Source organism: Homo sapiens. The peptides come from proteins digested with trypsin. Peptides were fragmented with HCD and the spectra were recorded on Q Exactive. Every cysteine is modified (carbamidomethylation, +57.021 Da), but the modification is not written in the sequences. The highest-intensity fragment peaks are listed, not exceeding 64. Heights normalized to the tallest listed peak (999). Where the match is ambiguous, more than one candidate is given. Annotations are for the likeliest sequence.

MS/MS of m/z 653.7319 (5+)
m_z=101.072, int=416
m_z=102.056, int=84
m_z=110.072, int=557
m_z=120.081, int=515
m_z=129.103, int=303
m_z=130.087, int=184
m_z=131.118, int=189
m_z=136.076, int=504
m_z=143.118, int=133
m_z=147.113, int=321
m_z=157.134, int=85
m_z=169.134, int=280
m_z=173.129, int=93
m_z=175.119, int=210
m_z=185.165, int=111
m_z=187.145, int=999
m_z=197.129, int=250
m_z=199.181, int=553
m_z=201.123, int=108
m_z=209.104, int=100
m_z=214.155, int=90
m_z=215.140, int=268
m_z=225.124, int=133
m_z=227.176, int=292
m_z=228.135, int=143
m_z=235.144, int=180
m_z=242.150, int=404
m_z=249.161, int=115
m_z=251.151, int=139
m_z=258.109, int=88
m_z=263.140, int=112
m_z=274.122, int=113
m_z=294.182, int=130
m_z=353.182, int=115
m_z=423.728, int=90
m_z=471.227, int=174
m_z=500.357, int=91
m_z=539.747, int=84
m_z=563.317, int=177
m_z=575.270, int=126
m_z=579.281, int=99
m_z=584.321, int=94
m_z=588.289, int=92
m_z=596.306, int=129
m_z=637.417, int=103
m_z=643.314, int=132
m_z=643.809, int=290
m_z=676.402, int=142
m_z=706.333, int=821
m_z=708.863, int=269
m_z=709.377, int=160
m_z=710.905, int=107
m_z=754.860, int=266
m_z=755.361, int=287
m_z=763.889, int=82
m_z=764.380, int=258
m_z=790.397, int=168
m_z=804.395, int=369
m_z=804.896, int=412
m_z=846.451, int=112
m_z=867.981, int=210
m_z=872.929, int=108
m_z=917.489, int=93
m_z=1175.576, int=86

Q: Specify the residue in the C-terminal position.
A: K, lysine.

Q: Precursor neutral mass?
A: It comes to 3263.623 Da, via (m/z − 1.00728) × 5.

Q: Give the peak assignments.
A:
ion	m/z
y1	147.11
y2	294.18
y5	596.31
y7	846.45
y7^2+	423.73
y8	917.49
y10	1175.58
y10^2+	588.29
y12^2+	708.86
b2	263.14
b5	584.32
b11^2+	706.33
b12^2+	754.86
b13^2+	804.40
y1-H2O	129.10
y1-NH3	130.09
y5-NH3	579.28
y11-H2O^2+	643.31
y11-NH3^2+	643.81
y13-H2O^2+	763.89
y13-NH3^2+	764.38
a2	235.14
int PV-CO	169.13
int PV	197.13
int AH	209.10
int IQ-CO	214.16
int LN	228.14
int IQ	242.15
int HI	251.15
int QE	258.11
Imm-Q	101.07
Imm-E	102.06
Imm-H	110.07
Imm-F	120.08
Imm-Y	136.08
b12^2+ isotope	755.36
b13^2+ isotope	804.90

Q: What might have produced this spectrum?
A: VYAHIYHQHFDPVIQLQEEAHLNTSFK (prob. 99%)

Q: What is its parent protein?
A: MOB kinase activator 1B (MOB1B, Q7L9L4), residues 158 to 184.

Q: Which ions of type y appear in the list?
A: y1, y2, y5, y7, y8, y10 and y12.

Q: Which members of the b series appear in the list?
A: b2, b5, b11, b12 and b13.

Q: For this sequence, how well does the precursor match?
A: With a calculated m/z of 653.7303, the error comes to +2.4 ppm.